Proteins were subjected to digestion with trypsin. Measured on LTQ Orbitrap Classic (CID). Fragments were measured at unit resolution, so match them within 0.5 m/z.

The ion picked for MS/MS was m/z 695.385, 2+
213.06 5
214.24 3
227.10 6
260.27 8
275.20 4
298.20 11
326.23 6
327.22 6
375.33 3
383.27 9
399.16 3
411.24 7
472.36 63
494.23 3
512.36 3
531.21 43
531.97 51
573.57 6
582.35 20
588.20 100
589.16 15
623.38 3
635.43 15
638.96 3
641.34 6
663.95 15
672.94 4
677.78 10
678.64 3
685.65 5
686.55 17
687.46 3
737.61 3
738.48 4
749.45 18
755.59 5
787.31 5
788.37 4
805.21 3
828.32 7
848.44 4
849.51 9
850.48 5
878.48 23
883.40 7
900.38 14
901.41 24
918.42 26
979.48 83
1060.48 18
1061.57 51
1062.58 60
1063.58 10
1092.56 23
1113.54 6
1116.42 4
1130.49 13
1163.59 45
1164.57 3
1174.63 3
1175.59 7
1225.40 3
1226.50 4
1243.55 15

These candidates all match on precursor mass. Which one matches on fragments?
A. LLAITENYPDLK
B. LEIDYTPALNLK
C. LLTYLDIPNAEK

Candidate A.

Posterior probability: 99%
Peak labels: [(227.10, "b2+"), (260.27, "y2+"), (298.20, "b3+"), (375.33, "y3+"), (383.27, "a4+"), (411.24, "b4+"), (472.36, "y4+"), (494.23, "b5-H2O+"), (512.36, "b5+"), (582.35, "y10++"), (623.38, "b6-H2O+"), (635.43, "y5+"), (638.96, "y11++"), (641.34, "b6+"), (686.55, "prec-H2O++"), (738.48, "b7-NH3+"), (749.45, "y6+"), (755.59, "b7+"), (878.48, "y7+"), (900.38, "b8-H2O+"), (901.41, "b8-NH3+"), (918.42, "b8+"), (979.48, "y8+"), (1092.56, "y9+"), (1113.54, "b10-NH3+"), (1130.49, "b10+"), (1163.59, "y10+"), (1164.57, "y10+ iso1"), (1226.50, "b11-NH3+"), (1243.55, "b11+")]